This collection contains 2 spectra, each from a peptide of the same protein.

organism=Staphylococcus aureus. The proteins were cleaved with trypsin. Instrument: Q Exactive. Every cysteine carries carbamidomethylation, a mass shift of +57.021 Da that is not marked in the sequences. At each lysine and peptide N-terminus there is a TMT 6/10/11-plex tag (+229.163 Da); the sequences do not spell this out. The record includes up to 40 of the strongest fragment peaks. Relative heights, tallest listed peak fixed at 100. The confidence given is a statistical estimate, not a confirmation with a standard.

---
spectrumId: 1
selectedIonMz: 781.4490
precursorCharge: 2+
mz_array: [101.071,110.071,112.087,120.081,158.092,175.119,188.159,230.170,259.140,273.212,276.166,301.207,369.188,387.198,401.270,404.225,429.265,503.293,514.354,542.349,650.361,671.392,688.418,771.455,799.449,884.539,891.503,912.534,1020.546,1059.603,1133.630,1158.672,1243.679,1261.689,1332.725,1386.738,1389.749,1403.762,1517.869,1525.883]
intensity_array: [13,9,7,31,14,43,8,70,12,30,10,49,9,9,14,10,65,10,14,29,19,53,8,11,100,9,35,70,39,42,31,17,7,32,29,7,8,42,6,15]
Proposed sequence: AQIEQIFVQTR (prob. 99%)
Fragment annotation:
m/z 101.071: imm Q
m/z 112.087: imm R-NH3
m/z 120.081: imm F
m/z 158.092: y1-NH3
m/z 175.119: y1
m/z 230.170: whole tag
m/z 259.140: y2-NH3
m/z 273.212: a1
m/z 276.166: y2
m/z 301.207: b1
m/z 387.198: y3-NH3
m/z 401.270: a2
m/z 404.225: y3
m/z 429.265: b2
m/z 503.293: y4
m/z 514.354: a3
m/z 542.349: b3
m/z 650.361: y5
m/z 671.392: b4
m/z 771.455: a5
m/z 799.449: b5
m/z 884.539: a6
m/z 891.503: y7
m/z 912.534: b6
m/z 1020.546: y8
m/z 1059.603: b7
m/z 1133.630: y9
m/z 1158.672: b8
m/z 1243.679: y10-H2O
m/z 1261.689: y10

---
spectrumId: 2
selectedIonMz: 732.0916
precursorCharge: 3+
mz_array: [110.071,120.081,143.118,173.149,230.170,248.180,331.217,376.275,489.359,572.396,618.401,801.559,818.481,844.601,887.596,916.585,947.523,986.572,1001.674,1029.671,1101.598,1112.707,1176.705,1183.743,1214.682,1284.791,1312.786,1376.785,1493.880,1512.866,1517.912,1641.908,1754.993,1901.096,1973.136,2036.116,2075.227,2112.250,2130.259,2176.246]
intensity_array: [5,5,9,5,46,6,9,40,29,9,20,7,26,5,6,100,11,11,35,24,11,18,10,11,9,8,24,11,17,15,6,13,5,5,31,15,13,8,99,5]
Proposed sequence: TLKDIM[Oxidation]AEAEELK (prob. 99%)
Fragment annotation:
m/z 230.170: whole tag
m/z 331.217: b1
m/z 376.275: y1
m/z 489.359: y2
m/z 618.401: y3
m/z 801.559: b3
m/z 818.481: y5
m/z 916.585: b4
m/z 947.523: y6
m/z 1001.674: a5
m/z 1029.671: b5
m/z 1101.598: y8-CH4SO
m/z 1112.707: b6-CH4SO
m/z 1176.705: b6
m/z 1183.743: b7-CH4SO
m/z 1214.682: y9-CH4SO
m/z 1312.786: b8-CH4SO
m/z 1376.785: b8
m/z 1512.866: b10-CH4SO
m/z 1641.908: b11-CH4SO
m/z 1754.993: b12-CH4SO

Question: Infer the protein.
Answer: L-lactate dehydrogenase 1 (ldh1, P65255).

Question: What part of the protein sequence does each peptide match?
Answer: AQIEQIFVQTR (209-219), TLKDIMAEAEELK (305-317).

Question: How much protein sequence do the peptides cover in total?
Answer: 24 of 317 residues, which is 8%.